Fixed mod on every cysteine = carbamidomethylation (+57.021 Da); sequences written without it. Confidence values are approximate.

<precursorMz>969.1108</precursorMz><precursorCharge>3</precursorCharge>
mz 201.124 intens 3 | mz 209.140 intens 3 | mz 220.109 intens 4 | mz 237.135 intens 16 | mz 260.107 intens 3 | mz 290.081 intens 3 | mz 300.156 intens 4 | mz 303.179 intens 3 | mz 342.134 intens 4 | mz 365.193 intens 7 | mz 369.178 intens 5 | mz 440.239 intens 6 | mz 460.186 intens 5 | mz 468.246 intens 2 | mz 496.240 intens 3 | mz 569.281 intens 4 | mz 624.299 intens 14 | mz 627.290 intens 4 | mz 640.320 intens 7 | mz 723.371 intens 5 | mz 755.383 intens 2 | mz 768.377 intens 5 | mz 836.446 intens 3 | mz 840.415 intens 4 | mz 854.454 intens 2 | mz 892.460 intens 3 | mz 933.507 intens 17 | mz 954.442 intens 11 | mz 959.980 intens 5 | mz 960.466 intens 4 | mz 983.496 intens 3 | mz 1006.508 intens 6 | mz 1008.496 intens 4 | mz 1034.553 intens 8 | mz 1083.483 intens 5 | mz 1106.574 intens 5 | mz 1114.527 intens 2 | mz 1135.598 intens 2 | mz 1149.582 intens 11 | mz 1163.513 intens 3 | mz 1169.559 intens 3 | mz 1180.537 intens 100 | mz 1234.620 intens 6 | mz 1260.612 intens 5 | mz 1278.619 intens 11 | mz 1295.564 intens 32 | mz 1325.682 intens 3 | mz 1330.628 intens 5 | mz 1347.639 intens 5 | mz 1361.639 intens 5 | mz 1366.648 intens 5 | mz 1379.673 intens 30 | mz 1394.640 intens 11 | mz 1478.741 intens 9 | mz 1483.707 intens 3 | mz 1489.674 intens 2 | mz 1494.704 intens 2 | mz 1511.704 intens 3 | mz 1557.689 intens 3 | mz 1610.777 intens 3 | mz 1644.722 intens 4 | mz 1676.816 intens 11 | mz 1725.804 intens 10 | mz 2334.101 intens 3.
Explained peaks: 209.140 (a2) | 237.135 (b2) | 303.179 (y2) | 365.193 (b3) | 440.239 (y3) | 569.281 (y4) | 627.290 (b5) | 640.320 (y5) | 755.383 (b6) | 768.377 (y6) | 836.446 (b7-18) | 854.454 (b7) | 954.442 (y8) | 983.496 (b8) | 1083.483 (y9) | 1114.527 (b9) | 1163.513 (y10-17) | 1180.537 (y10) | 1295.564 (y11) | 1330.628 (b11-18) | 1394.640 (y12) | 1483.707 (a12) | 1511.704 (b12) | 1557.689 (y13) | 1610.777 (b13) | 1644.722 (y14) | 1725.804 (b14)
Shortlist:
1) VHQFDKVEMFSYVDPEDAQAEHQR, probability 0.99
Theoretical neutral mass: 2904.3137 Da
Precursor mass error: -1.1 ppm
Share of listed intensity explained: 54%
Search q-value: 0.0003
Protein match: Serine--tRNA ligase (serS, A0ABY3Z2B6)
Protein positions: 264-287

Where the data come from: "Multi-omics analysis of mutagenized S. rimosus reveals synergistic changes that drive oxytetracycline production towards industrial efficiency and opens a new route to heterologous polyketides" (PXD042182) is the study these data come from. Sample: Streptomyces rimosus subsp. rimosus. Recorded for this sample: material: cells. Proteins were digested with trypsin. Which instrument? Q Exactive HF. Fragments with a clear isotope pattern were recalculated as singly charged ions.